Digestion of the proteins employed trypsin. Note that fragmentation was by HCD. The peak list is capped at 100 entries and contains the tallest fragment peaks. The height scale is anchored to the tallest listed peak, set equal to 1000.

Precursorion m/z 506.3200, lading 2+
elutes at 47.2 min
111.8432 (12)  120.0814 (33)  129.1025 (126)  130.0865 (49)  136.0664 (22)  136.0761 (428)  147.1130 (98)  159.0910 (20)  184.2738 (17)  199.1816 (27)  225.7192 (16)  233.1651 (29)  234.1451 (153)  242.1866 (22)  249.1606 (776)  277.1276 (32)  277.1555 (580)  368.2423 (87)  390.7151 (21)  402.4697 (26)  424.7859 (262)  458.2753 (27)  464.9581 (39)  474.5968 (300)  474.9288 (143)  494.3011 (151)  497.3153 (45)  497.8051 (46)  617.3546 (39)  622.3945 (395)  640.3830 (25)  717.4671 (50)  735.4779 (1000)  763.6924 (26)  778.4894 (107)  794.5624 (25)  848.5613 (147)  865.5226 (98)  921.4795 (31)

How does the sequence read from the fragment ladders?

Charge 2+ and m/z 506.3200 put the neutral mass of the precursor at 1010.625 Da.

For the y series, read from the C-terminus and start from water plus a proton (19.018):
y1 147.1130: +128.0952 = K
y2 234.1451: +87.0321 = S
y4 494.3011: +260.1560 = tentatively F + L/I, order unknown
y5 622.3945: +128.0934 = K
y6 735.4779: +113.0834 = L/I
y7 848.5613: +113.0834 = L/I
Subtract the last y ion from the whole peptide (MH+): 163.07 = Y

Start at 1.007 (a proton) and follow the b series from the N-terminus:
b2 277.1555: +276.1482 = tentatively L/I + Y, order unknown
b ion 778.4894: +501.3339 = a gap that this step does not resolve
b ion 865.5226: +87.0332 = S
MH+ minus water minus the last b ion: 128.10 = K

The steps fix YLLK{260.1560}SK, where a mass stands for residues that they leave open. L is written for L/I.

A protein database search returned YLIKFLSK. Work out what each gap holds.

260.1560: FL, 260.152 by calculation
Peptide mass: 1010.616 Da (calculated).

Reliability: 0.90
Fragment ions: 735.4779 y6, 249.1606 a2, 277.1555 b2, 136.0761 Imm-Y, 622.3945 y5, 424.7859 y7++, 234.1451 y2, 494.3011 y4, 848.5613 y7, 129.1025 y1-H2O, 778.4894 b6, 865.5226 b7, 147.1130 y1, 368.2423 y6++, 717.4671 y6-H2O, 130.0865 y1-NH3, 497.8051 parent-NH3++, 497.3153 parent-H2O++, 120.0814 Imm-F, 242.1866 int. IK